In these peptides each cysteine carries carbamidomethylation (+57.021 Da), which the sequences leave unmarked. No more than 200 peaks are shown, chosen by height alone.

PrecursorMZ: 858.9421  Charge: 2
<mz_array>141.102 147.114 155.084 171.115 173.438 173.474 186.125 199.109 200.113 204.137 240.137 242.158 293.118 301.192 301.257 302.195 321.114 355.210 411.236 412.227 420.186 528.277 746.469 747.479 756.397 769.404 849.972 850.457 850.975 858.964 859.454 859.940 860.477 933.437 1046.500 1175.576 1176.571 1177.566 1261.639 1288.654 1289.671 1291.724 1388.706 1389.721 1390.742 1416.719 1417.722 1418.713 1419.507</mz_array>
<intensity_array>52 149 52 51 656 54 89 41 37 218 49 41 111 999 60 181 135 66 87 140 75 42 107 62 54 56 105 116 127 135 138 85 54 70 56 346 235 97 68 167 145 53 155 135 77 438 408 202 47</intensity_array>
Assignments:
147.114,y1
155.084,int(PG)
186.125,y2-18
204.137,y2
293.118,a2
301.192,y3
302.195,y3 13C
321.114,b2
412.227,y4-17
420.186,b3
850.457,p-17^2
933.437,b7
1175.576,b9
1176.571,b9 13C
1177.566,b9 13C2
1288.654,b10
1416.719,b11
1417.722,b11 13C
Putative peptide: [+42.0106]-DYVIDREIEIQPGK (confidence 80%) or other (confidence 20%)
Observed mass: 1715.870 Da

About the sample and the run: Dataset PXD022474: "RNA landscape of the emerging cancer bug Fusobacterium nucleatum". Derived from Fusobacterium nucleatum subsp. nucleatum ATCC 23726. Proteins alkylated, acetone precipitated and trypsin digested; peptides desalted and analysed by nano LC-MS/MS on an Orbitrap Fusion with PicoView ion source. Experimental condition: strain: ATCC 23726. Enzyme used for proteolysis: trypsin. Peptides were fragmented with HCD and the spectra were recorded on Orbitrap Fusion.